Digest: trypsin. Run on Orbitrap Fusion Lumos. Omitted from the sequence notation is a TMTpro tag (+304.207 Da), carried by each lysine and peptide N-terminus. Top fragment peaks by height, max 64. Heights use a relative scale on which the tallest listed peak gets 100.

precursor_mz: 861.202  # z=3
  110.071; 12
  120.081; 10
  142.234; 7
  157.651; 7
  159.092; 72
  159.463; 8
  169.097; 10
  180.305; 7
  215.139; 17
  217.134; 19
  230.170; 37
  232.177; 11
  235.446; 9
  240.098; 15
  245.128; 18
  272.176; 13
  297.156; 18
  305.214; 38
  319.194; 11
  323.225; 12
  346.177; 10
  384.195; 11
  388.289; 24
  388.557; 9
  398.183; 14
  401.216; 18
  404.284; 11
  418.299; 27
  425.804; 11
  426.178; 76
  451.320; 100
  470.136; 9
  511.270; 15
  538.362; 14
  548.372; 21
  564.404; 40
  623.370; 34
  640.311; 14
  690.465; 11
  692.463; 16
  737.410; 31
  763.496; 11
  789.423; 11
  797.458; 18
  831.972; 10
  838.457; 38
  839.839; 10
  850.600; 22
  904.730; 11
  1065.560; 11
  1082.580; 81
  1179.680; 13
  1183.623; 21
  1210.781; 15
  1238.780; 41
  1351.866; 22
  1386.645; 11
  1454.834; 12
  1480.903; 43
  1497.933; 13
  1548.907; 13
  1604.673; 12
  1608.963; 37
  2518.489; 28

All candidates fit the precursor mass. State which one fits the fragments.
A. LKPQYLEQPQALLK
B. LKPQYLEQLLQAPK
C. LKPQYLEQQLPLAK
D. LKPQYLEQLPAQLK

Chosen: D (LKPQYLEQLPAQLK). Number of matched b and y ions: 10 for A, 10 for B, 9 for C and 12 for D.

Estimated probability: 0.99
Fragment matches:
- 297.156: int. PAQ
- 305.214: whole tag
- 418.299: b1
- 425.804: b2++
- 451.320: y1
- 538.362: b4++
- 564.404: y2
- 692.463: y3
- 763.496: y4
- 850.600: b2
- 1210.781: a5
- 1238.780: b5
- 1351.866: b6
- 1480.903: b7
- 1608.963: b8